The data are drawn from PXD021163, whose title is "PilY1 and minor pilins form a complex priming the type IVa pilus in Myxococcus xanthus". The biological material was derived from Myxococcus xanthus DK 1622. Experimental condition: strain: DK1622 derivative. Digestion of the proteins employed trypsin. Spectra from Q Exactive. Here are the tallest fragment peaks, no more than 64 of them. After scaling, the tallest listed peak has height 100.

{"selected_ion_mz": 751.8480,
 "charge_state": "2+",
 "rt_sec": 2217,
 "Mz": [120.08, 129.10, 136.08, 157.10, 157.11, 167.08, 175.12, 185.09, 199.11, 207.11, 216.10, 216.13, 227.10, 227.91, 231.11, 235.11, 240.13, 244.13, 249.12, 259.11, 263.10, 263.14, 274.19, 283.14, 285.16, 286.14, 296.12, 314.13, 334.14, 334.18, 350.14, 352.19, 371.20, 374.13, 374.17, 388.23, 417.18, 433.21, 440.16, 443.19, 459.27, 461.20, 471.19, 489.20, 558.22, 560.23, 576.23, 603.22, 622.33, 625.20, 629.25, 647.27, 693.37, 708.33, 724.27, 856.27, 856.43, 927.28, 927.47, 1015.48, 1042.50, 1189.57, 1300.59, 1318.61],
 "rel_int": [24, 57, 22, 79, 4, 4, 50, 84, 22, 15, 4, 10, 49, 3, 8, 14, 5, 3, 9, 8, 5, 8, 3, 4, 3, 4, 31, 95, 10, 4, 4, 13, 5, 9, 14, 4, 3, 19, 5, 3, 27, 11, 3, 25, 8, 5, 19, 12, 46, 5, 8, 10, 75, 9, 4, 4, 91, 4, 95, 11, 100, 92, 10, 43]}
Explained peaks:
- 175.12: y1
- 274.19: y2
- 388.23: y3
- 459.27: y4
- 622.33: y5
- 693.37: y6
- 856.43: y7
- 927.47: y8
- 1042.50: y9
- 1189.57: y10
- 1318.61: y11
- 708.33: y12(2+)
- 185.09: b2
- 314.13: b3
- 461.20: b4
- 576.23: b5
- 647.27: b6
- 157.11: y1-H2O
- 371.20: y3-NH3
- 1300.59: y11-H2O
- 167.08: b2-H2O
- 296.12: b3-H2O
- 443.19: b4-H2O
- 558.22: b5-H2O
- 629.25: b6-H2O
- 157.10: a2
- 286.14: a3
- 433.21: a4
- 199.11: internal PE-CO
- 207.11: internal AY-CO
- 227.10: internal PE
- 235.11: internal AY
- 263.10: internal FD
- 285.16: internal ANV
- 334.14: internal FDA
- 489.20: internal PEFD
- 560.23: internal PEFDA
- 120.08: Imm-F
- 136.08: Imm-Y
Assignment: SPEFDAYAYANVR (prob. 0.99)
Mods: none | Molecular formula: C68H95N17O22 | Matched intensity: 85% | Bond coverage: 12 of 12 | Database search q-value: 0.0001 | Source protein: Hydrolase, alpha/beta fold family (MXAN_0220, Q1DFS1) | Residues: 242-254 | Neutral mass: 1501.681 Da | Order not fixed by the main ion series: none